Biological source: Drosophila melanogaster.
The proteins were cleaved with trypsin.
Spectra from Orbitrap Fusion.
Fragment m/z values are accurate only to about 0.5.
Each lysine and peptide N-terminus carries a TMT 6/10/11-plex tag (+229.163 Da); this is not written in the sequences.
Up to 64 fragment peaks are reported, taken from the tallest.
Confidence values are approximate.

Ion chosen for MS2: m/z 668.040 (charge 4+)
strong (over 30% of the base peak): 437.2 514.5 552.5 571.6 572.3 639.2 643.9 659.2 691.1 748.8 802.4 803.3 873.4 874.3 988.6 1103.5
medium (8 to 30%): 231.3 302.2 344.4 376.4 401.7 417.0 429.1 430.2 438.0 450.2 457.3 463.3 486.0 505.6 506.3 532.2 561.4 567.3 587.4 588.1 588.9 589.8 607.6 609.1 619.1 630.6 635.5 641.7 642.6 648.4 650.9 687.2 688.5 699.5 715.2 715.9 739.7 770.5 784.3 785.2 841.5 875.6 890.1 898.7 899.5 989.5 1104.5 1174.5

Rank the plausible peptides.
* NIDDDADDADS[+79.9663]ADQGQHNSK, probability 98%

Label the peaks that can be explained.
376.4 [y1], 463.3 [y2], 899.5 [y6], 450.2 [y6 2+], 514.5 [y7 2+], 607.6 [y9 2+], 691.1 [y10 2+], 748.8 [y11 2+], 841.5 [y13 2+], 898.7 [y14 2+], 457.3 [b2], 572.3 [b3], 802.4 [b5], 873.4 [b6], 437.2 [b6 2+], 988.6 [b7], 1103.5 [b8], 1174.5 [b9], 699.5 [y11-H3PO4 2+], 715.2 [b12-H3PO4 2+], 643.9 [prec-H3PO4 4+], 803.3 [b5 isotope], 874.3 [b6 isotope], 989.5 [b7 isotope], 1104.5 [b8 isotope]

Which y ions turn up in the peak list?
y1, y2, y6, y7, y9, y10, y11, y13 and y14.

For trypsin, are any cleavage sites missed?
Zero.

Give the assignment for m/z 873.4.
The peak at m/z 873.4 is b6: the first 6 residues (NIDDDA), charge 1+.